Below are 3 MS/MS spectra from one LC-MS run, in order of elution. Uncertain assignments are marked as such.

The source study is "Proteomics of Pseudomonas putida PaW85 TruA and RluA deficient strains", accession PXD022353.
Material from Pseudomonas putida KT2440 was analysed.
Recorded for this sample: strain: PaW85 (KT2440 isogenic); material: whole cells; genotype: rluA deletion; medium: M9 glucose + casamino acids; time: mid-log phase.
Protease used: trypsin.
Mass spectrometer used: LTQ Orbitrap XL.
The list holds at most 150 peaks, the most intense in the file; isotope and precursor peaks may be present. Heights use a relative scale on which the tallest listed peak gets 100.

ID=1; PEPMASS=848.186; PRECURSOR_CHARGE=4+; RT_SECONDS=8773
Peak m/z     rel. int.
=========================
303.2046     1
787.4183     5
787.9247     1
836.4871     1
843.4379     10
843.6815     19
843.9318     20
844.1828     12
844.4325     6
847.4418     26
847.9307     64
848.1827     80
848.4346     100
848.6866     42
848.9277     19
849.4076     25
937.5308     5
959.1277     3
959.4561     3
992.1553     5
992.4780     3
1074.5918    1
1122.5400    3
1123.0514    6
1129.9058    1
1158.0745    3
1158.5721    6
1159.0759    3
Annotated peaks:
303.2046: y3
787.4183: b14²⁺
787.9247: b14²⁺ M+1
836.4871: y8
843.4379: parent-H2O⁴⁺
843.6815: parent-NH3⁴⁺
843.9318: parent-NH3⁴⁺ M+1
844.1828: parent-NH3⁴⁺ M+2
844.4325: parent-NH3⁴⁺ M+3
847.9307: parent⁴⁺
848.1827: parent⁴⁺ M+1
848.4346: parent⁴⁺ M+2
848.6866: parent⁴⁺ M+3
937.5308: y9
1074.5918: y10
1122.5400: b19²⁺
1123.0514: b19²⁺ M+1
1158.0745: b20²⁺
1158.5721: b20²⁺ M+1
1159.0759: b20²⁺ M+2
Call: EGRVPLHTLRADIDYNTYEAHTTYGVIGVK at M+1 (55%)

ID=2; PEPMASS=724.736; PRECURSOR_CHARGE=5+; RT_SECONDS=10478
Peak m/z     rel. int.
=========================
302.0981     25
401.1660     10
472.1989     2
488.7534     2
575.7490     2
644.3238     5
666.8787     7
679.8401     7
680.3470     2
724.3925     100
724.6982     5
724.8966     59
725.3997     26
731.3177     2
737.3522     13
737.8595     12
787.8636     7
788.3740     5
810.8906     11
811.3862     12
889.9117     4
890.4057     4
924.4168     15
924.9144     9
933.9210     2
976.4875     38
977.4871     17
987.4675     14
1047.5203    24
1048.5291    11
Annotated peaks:
401.1660: ADVD internal
644.3238: y11²⁺
679.8401: y12²⁺
680.3470: y12²⁺ M+1
731.3177: b15²⁺
737.3522: y13²⁺
737.8595: y13²⁺ M+1
787.8636: b16²⁺
810.8906: y14²⁺
811.3862: y14²⁺ M+1
889.9117: b18²⁺
890.4057: b18²⁺ M+1
924.4168: b19-H2O²⁺
924.9144: b19-H2O²⁺ M+1
Call: AAEQAAHTADSGHVDLFGSMFDAADVDVYANHRK at M+3 (45%) or AAEQAAHTADSGHVDLFGSMFGEADVDVYANHRK at M+3 (10%)

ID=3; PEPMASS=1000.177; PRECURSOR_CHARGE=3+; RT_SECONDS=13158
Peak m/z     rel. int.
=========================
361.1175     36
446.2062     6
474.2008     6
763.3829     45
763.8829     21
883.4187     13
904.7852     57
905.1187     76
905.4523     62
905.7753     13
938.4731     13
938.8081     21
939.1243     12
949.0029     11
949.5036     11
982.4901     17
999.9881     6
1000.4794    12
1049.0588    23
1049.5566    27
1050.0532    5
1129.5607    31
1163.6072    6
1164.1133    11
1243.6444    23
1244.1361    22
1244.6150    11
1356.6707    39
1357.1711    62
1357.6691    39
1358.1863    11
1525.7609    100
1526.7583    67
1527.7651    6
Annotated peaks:
904.7852: y23³⁺
905.1187: y23³⁺ M+1
905.4523: y23³⁺ M+2
938.4731: y24³⁺
938.8081: y24³⁺ M+1
949.0029: y16²⁺
949.5036: y16²⁺ M+1
1049.0588: y18²⁺
1049.5566: y18²⁺ M+1
1050.0532: y18²⁺ M+2
1163.6072: y20²⁺
1164.1133: y20²⁺ M+1
1243.6444: y21²⁺
1244.1361: y21²⁺ M+1
1356.6707: y23²⁺
1357.1711: y23²⁺ M+1
1357.6691: y23²⁺ M+2
Call: ALTPEC(+57.02)TQSIENDVLMIENRPINALR at M+1 (55%)